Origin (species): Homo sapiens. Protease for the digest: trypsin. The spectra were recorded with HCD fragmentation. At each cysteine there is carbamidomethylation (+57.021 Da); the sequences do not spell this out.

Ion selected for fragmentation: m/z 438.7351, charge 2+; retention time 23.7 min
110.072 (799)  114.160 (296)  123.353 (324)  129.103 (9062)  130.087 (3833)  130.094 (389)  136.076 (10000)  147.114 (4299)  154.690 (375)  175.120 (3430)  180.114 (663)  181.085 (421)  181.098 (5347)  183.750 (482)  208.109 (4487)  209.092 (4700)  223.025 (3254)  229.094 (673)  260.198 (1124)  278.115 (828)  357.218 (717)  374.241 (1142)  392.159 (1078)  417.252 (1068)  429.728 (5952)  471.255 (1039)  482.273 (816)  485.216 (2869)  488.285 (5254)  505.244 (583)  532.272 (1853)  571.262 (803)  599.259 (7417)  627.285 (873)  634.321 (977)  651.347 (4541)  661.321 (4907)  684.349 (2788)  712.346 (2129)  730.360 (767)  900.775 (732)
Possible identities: {"QPYNNLK": "99%"}
Formula: C39H61N11O12; Matched intensity: 71%; From protein: Cyclin-dependent kinase 10 (CDK10, Q15131); Residues: 280-286
Labelled peaks:
- 147.114: y1
- 260.198: y2
- 374.241: y3
- 488.285: y4
- 651.347: y5
- 730.360: b6
- 129.103: y1-H2O
- 130.087: y1-NH3
- 357.218: y3-NH3
- 471.255: y4-NH3
- 634.321: y5-NH3
- 208.109: b2-H2O
- 209.092: b2-NH3
- 485.216: b4-H2O
- 599.259: b5-H2O
- 712.346: b6-H2O
- 429.728: prec-H2O^2
- 229.094: internal NN
- 278.115: internal YN
- 392.159: internal YNN
- 505.244: internal YNNL
- 136.076: immonium Y